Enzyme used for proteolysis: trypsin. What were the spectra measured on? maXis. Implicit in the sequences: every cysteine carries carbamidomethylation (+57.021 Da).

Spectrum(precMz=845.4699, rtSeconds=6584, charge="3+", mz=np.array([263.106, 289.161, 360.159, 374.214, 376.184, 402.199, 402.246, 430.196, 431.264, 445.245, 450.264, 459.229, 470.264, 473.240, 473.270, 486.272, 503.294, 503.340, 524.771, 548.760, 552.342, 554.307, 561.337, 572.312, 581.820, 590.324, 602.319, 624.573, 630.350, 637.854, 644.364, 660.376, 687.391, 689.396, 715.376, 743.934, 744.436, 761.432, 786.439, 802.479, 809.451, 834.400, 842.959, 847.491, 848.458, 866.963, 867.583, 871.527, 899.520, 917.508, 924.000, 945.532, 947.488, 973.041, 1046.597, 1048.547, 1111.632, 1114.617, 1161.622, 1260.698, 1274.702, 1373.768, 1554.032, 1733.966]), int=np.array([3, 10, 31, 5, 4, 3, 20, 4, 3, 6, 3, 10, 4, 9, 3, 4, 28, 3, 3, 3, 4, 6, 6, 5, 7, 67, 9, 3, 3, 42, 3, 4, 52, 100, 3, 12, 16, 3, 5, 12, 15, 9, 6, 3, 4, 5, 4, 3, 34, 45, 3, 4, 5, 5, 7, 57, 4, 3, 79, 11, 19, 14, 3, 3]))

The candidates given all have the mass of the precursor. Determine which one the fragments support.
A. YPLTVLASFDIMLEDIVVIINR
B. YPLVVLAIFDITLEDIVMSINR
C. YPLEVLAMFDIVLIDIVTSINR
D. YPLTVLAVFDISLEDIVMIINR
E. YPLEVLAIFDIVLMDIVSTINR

E; YPLEVLAIFDIVLMDIVSTINR. Matched b and y ions by option: 3 for A, 5 for B, 10 for C, 3 for D and 19 for E.

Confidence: firm, 99%
Fragment assignments:
689.396 → y(6)
1161.622 → b(10)
590.324 → y(5)
1048.547 → y(9)
687.391 → y(12)^2
917.508 → y(8)
899.520 → b(8)
360.159 → LMD internal
503.294 → y(4)
402.246 → y(3)
1274.702 → b(11)
809.451 → y(14)-18^2
1373.768 → b(12)
802.479 → y(7)
1260.698 → y(11)
459.229 → VLMD internal
289.161 → y(2)
473.240 → LMDI internal
602.319 → b(5)
1046.597 → b(9)
572.312 → y(5)-18
374.214 → b(3)
786.439 → b(7)
552.342 → PLEVL internal
376.184 → IFD internal
486.272 → y(4)-17
524.771 → y(9)^2
871.527 → a(8)